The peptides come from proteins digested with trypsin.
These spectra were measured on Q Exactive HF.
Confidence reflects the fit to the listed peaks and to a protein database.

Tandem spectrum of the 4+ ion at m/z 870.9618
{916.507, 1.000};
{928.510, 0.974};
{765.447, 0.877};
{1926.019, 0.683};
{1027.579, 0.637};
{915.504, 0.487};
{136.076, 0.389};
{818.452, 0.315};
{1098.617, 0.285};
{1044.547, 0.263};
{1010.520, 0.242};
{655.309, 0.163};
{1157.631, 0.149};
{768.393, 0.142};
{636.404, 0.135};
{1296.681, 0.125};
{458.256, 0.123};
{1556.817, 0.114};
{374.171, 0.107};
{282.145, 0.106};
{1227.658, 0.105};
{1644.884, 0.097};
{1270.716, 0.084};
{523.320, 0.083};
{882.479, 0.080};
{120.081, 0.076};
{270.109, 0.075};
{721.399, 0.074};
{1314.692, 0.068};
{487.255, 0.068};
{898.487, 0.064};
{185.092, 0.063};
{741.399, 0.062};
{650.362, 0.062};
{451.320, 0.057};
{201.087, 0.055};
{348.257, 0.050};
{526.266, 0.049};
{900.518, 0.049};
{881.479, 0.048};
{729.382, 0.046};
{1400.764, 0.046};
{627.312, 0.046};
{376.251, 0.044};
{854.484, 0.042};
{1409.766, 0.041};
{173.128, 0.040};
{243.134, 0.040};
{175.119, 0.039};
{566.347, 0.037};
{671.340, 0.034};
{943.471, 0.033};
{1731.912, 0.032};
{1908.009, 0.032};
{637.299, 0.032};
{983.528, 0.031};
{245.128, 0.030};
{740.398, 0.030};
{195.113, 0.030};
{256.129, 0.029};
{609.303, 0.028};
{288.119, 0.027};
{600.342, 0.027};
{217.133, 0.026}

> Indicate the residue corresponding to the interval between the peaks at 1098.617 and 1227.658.
The interval measures 129.041 and matches glutamate (E), residue mass 129.043.

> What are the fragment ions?
175.119	y(1) +R
650.362	y(6)
721.399	y(7) +A
818.452	y(8) +P
915.504	y(9) +P
458.256	y(9)++
1044.547	y(10) +E
1157.631	y(11) +L
1270.716	y(12) +L
376.251	b(1) +[+304.2071]-A
523.320	b(2) +F
636.404	b(3) +L
765.447	b(4) +E
928.510	b(5) +Y
1027.579	b(6) +V
1098.617	b(7) +A
1227.658	b(8) +E
1314.692	b(9) +S
1556.817	b(11) +LE
1296.681	b(9)-H2O
1409.766	b(10)-H2O
348.257	a(1)
900.518	a(5)
185.092	int PS
195.113	int PP
201.087	int AE
217.133	int PF-CO
243.134	int LE
245.128	int PF
270.109	int AES-H2O
282.145	int PPS
288.119	int AES
374.171	int PFE
487.255	int PFEL
526.266	int PPSPF
600.342	int PFELL
655.309	int PPSPFE
671.340	int PSPFEL
729.382	int PFELLE
120.081	F immonium
136.076	Y immonium

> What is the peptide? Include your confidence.
[+304.2071]-AFLEYVAESLEPPSPFELLEPPATGGFLR
Assignment confidence: 99%